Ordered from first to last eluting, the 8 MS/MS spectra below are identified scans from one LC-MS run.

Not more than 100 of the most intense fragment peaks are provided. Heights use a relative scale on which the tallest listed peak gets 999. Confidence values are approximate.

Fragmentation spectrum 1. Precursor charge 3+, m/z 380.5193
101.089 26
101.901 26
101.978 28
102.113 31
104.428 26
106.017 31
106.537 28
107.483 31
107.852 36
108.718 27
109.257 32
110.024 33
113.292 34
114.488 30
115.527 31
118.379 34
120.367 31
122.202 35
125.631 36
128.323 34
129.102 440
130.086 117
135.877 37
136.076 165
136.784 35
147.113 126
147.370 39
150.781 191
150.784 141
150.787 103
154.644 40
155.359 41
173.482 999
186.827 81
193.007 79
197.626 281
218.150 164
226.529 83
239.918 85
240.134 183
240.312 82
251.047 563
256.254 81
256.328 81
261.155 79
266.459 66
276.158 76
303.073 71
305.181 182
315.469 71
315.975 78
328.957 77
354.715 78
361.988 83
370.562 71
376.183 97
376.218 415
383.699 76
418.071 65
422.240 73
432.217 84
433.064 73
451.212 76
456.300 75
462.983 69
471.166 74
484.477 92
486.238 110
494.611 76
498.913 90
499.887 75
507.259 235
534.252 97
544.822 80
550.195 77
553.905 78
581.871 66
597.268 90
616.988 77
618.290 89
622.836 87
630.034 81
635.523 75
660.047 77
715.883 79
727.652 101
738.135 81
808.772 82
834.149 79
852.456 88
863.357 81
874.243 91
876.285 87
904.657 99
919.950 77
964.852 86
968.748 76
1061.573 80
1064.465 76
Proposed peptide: EKM[Oxidation]VEMASAK, probability 0.99
Backbone bonds with an ion: 5 of 9
Peak labels: 147.113 = y1; 218.150 = y2; 305.181 = y3; 376.218 = y4; 507.259 = y5; 129.102 = y1-H2O; 130.086 = y1-NH3; 618.290 = y6-H2O; 240.134 = b2-H2O; 486.238 = b4-H2O

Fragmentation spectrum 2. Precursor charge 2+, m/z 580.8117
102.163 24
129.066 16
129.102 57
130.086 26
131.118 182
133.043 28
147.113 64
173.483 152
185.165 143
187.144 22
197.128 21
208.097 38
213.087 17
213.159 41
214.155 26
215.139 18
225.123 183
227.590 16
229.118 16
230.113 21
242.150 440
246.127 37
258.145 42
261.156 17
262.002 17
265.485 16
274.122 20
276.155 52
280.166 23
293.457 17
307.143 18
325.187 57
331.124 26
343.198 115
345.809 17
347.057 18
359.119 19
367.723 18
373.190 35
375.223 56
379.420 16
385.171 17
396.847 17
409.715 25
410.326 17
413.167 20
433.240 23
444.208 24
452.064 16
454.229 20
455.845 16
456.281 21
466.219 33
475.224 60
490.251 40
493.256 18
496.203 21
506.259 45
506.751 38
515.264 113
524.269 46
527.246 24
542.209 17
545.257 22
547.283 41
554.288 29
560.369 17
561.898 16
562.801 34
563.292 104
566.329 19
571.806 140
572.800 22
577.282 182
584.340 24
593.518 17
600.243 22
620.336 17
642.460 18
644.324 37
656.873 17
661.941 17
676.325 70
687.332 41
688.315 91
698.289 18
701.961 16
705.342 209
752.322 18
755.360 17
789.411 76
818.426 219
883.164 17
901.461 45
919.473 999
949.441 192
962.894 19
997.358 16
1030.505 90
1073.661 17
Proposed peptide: LQTLQSDVEK, probability 0.99
Backbone bonds with an ion: 9 of 9
Peak labels: 147.113 = y1; 276.155 = y2; 375.223 = y3; 490.251 = y4; 577.282 = y5; 705.342 = y6; 818.426 = y7; 409.715 = y7++; 919.473 = y8; 524.269 = y9++; 242.150 = b2; 343.198 = b3; 456.281 = b4; 584.340 = b5; 129.102 = y1-H2O; 130.086 = y1-NH3; 258.145 = y2-H2O; 687.332 = y6-H2O; 688.315 = y6-NH3; 901.461 = y8-H2O; 1030.505 = y9-NH3; 515.264 = y9-H2O++; 225.123 = b2-NH3; 325.187 = b3-H2O; 566.329 = b5-H2O; 214.155 = a2; 571.806 = precursor-H2O++; 187.144 = internal TL-CO; 197.128 = internal TL-H2O; 215.139 = internal TL; 229.118 = internal VE; 230.113 = internal QT; 331.124 = internal QSD; 444.208 = internal LQSD

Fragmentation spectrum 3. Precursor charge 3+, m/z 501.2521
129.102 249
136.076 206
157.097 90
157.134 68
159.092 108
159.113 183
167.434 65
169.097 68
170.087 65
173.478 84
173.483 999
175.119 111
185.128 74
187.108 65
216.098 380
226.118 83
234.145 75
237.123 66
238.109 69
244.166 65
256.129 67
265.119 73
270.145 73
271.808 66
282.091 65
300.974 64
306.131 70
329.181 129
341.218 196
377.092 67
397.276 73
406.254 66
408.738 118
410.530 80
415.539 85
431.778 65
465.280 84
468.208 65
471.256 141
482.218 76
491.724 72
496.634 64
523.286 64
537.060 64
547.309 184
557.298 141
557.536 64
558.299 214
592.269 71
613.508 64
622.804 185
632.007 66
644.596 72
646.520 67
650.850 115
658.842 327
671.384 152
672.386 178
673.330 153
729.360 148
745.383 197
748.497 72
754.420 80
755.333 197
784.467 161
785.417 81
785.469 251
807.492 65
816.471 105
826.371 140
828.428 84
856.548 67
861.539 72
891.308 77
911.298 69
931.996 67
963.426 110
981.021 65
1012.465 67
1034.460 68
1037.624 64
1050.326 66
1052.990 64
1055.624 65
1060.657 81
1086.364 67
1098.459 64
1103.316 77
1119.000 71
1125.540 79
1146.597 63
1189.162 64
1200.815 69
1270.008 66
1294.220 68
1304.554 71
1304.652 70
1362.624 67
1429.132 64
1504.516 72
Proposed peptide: GVTPAIHAYSESNR, probability 0.90
Backbone bonds with an ion: 7 of 13
Peak labels: 175.119 = y1; 592.269 = y5; 755.333 = y6; 826.371 = y7; 963.426 = y8; 482.218 = y8++; 622.804 = y11++; 415.539 = y11+++; 673.330 = y12++; 157.097 = b2; 129.102 = a2; 136.076 = immonium Y

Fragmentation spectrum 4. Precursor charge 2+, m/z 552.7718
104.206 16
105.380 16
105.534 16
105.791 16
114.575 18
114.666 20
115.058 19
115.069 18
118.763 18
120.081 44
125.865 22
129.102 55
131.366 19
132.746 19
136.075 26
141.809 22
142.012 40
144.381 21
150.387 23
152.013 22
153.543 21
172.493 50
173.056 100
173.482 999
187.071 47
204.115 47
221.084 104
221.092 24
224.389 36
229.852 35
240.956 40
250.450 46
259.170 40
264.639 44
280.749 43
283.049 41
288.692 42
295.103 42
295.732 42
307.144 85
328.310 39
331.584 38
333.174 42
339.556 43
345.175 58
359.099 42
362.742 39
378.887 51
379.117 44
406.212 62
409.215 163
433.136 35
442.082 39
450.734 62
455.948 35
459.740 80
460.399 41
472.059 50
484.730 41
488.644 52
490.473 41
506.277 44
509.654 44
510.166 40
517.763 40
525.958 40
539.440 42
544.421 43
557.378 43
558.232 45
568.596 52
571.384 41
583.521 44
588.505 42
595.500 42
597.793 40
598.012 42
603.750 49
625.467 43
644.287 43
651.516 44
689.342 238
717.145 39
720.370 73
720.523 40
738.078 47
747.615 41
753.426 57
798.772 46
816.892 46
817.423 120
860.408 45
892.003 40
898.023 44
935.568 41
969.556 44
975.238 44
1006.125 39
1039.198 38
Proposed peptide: GETPDVM[Oxidation]LAR, probability 0.90
Backbone bonds with an ion: 4 of 9
Peak labels: 506.277 = y4; 720.370 = y6; 817.423 = y7; 409.215 = y7++; 459.740 = y8++; 187.071 = b2; 753.426 = y7-CH4SO; 450.734 = y8-H2O++

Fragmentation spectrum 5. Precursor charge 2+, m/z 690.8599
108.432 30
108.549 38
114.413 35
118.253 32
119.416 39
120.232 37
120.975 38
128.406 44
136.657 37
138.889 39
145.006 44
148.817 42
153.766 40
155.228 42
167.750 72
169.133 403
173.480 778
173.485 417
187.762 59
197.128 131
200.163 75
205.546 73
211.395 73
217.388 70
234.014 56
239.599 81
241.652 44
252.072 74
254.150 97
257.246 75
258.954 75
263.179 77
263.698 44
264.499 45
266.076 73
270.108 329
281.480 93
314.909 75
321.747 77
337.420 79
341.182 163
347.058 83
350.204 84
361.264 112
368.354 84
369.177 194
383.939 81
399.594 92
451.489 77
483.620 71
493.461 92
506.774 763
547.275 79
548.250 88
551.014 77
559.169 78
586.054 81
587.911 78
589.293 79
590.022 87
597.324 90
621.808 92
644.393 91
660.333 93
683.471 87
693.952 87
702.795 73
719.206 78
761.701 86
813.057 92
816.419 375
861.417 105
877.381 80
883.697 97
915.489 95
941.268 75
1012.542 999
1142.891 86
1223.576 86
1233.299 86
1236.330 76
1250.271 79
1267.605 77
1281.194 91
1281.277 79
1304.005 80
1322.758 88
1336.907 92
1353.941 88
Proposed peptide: GDPVPVGVANSSGPK, probability 0.90
Backbone bonds with an ion: 6 of 14
Peak labels: 589.293 = y6; 660.333 = y7; 816.419 = y9; 915.489 = y10; 1012.542 = y11; 506.774 = y11++; 270.108 = b3; 369.177 = b4; 341.182 = a4; 254.150 = internal PVG

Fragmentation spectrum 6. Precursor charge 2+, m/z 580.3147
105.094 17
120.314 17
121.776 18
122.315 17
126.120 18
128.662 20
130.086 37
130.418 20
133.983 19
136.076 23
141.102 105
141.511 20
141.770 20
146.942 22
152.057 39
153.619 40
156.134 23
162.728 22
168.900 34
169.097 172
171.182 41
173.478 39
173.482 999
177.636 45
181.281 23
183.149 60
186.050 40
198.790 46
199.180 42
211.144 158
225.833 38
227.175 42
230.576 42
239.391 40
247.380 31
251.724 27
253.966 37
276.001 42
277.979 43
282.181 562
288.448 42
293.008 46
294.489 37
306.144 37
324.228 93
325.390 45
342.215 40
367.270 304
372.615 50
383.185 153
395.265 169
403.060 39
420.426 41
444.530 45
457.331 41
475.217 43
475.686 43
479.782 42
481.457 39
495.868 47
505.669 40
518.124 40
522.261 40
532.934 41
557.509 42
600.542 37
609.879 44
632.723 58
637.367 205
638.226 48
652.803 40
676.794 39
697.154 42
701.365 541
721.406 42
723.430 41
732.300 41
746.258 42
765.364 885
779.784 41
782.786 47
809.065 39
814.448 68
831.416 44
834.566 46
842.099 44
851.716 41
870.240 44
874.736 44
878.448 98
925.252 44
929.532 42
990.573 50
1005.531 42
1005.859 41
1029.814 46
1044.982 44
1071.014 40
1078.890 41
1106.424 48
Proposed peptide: APLIPGM[Oxidation]M[Oxidation]AVK, probability 0.90
Backbone bonds with an ion: 3 of 10
Peak labels: 765.364 = y7; 383.185 = y7++; 878.448 = y8; 169.097 = b2; 282.181 = b3; 395.265 = b4; 130.086 = y1-NH3; 701.365 = y7-CH4SO; 814.448 = y8-CH4SO; 141.102 = a2; 367.270 = a4; 324.228 = internal PLI

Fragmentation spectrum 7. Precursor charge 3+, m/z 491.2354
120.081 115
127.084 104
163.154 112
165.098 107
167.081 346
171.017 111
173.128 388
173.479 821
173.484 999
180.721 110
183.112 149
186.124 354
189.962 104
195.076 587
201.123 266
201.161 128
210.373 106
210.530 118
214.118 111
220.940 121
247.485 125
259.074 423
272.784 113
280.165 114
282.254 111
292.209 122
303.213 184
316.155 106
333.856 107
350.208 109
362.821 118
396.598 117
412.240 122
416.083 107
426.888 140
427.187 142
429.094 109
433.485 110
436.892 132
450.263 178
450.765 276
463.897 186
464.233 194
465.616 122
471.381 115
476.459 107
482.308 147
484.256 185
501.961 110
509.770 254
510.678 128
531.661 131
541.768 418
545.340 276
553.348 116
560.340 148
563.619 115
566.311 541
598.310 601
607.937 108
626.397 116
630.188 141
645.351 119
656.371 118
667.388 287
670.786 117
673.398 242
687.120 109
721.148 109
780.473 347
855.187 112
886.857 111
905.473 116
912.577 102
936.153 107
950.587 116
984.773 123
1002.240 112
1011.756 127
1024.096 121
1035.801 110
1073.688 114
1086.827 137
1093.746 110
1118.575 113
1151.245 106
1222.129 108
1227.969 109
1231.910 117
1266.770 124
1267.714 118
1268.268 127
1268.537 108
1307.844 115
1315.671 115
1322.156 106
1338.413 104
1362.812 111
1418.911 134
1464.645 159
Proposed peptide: EM[Oxidation]LDFM[Oxidation]QELRK, probability 0.90
Backbone bonds with an ion: 6 of 10
Peak labels: 303.213 = y2; 545.340 = y4; 673.398 = y5; 484.256 = y7++; 541.768 = y8++; 598.310 = y9++; 656.371 = y5-NH3; 509.770 = y8-CH4SO++; 566.311 = y9-CH4SO++; 259.074 = b2-H2O; 120.081 = immonium F

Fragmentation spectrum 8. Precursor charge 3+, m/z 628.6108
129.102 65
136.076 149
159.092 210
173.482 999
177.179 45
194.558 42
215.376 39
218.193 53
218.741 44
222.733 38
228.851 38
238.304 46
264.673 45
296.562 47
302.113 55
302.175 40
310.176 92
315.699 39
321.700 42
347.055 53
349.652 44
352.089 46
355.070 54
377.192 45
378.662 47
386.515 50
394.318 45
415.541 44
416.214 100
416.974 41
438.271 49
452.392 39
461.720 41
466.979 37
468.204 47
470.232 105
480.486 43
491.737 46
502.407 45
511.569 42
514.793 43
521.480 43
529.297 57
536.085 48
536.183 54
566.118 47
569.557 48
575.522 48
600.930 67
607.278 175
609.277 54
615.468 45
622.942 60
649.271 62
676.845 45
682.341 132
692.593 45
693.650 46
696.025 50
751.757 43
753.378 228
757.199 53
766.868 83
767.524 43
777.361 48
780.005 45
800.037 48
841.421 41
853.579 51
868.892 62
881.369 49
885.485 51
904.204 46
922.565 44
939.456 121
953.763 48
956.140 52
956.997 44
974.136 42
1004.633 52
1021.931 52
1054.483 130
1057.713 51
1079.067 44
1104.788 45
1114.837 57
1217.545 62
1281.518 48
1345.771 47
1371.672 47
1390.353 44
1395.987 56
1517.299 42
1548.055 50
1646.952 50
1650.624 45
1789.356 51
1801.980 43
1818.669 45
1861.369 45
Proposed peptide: M[Oxidation]GM[Oxidation]TTIYDWAEDKYK, probability 0.99
Backbone bonds with an ion: 9 of 14
Peak labels: 310.176 = y2; 438.271 = y3; 682.341 = y5; 753.378 = y6; 377.192 = y6++; 939.456 = y7; 470.232 = y7++; 1054.483 = y8; 1217.545 = y9; 609.277 = y9++; 766.868 = y12++; 868.892 = y14++; 129.102 = y1-H2O; 461.720 = y7-NH3++; 536.183 = b5-H2O; 649.271 = b6-H2O; 881.369 = b8-CH4SO; 607.278 = precursor-CH4SO+++; 136.076 = immonium Y; 159.092 = immonium W

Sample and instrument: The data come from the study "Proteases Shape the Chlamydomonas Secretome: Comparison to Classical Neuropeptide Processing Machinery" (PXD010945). Sample from Chlamydomonas reinhardtii. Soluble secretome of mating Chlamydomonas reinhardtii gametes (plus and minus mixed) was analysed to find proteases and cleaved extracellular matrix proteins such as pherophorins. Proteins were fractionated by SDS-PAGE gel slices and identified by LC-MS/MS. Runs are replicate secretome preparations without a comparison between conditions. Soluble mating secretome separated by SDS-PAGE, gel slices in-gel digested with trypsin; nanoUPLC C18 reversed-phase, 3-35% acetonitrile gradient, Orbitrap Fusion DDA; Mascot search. Recorded for this sample: material: soluble secretome of mating gametes; extract: SDS-PAGE gel slice, tryptic digest. Proteins were cut into peptides with trypsin. How were the spectra acquired? On Orbitrap Fusion, using HCD.